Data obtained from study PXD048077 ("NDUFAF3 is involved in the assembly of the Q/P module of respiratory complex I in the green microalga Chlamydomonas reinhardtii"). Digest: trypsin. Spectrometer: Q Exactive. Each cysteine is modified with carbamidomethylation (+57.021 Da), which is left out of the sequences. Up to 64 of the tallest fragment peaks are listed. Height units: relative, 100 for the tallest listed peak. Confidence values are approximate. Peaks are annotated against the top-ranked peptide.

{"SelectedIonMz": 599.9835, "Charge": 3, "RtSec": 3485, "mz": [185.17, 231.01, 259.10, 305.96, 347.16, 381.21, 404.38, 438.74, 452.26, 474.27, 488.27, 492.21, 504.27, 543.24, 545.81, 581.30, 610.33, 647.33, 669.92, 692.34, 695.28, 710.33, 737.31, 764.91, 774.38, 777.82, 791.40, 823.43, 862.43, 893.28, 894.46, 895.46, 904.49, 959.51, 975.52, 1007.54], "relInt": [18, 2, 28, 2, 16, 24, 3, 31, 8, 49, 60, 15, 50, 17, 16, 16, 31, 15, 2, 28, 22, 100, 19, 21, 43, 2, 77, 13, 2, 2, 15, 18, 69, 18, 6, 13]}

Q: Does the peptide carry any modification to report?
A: Nope.

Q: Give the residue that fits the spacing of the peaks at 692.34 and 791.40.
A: The gap amounts to 99.06; the matching residue is valine (V) at residue mass 99.07.

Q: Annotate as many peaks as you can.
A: 381.21 y3 +FSK, 581.30 y5 +EA, 710.33 y6 +E, 823.43 y7 +L, 894.46 y8 +A, 1007.54 y9 +L, 504.27 y9²⁺, 492.21 b4, 692.34 b6 +SL, 791.40 b7 +V, 904.49 b8 +L, 975.52 b9 +A, 488.27 b9²⁺, 347.16 y6-NH3²⁺, 774.38 b7-NH3

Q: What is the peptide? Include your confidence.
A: QHEPSLVLALEEAFSK (0.99)